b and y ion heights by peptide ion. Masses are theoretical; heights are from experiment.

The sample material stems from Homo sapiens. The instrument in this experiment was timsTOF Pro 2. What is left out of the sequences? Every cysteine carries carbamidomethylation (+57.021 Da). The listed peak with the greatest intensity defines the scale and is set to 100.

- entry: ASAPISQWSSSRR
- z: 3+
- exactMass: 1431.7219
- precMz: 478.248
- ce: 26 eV
497.247 ... 100 = y8^2
553.789 ... 99 = y9^2
602.315 ... 63 = y10^2
637.834 ... 35 = y11^2
681.350 ... 35 = y12^2
505.284 ... 33 = y4
592.316 ... 20 = y5
453.731 ... 17 = y7^2
$$$$

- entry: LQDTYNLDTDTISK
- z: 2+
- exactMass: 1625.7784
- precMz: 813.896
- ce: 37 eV
357.177 ... 100 = b3
1385.643 ... 86 = y12
892.462 ... 66 = y8
458.225 ... 62 = b4
1169.568 ... 50 = y10
448.277 ... 48 = y4
563.304 ... 41 = y5
664.351 ... 41 = y6
779.378 ... 41 = y7
848.415 ... 40 = b7
347.229 ... 35 = y3
242.150 ... 34 = b2
1006.505 ... 34 = y9
1064.490 ... 22 = b9
1270.616 ... 19 = y11
735.331 ... 10 = b6
234.145 ... 9 = y2
621.288 ... 9 = b5
$$$$

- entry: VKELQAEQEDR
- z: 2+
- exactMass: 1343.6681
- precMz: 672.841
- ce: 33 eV
290.146 ... 100 = y2
357.213 ... 91 = b3
1117.512 ... 86 = y9
470.297 ... 69 = b4
1170.564 ... 69 = b10
875.385 ... 62 = y7
988.469 ... 57 = y8
669.393 ... 47 = b6
747.327 ... 41 = y6
798.436 ... 40 = b7
926.494 ... 40 = b8
419.188 ... 38 = y3
547.247 ... 22 = y4
676.290 ... 19 = y5
$$$$

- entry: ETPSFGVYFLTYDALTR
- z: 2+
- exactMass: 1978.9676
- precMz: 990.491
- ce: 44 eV
415.182 ... 100 = b4
718.341 ... 68 = b7
1099.578 ... 55 = y9
1361.710 ... 47 = y11
562.251 ... 45 = b5
575.315 ... 40 = y5
952.510 ... 35 = y8
738.378 ... 33 = y6
1262.642 ... 33 = y10
328.150 ... 16 = b3
881.404 ... 16 = b8
460.288 ... 13 = y4
839.426 ... 13 = y7
1028.472 ... 13 = b9
1418.731 ... 13 = y12
$$$$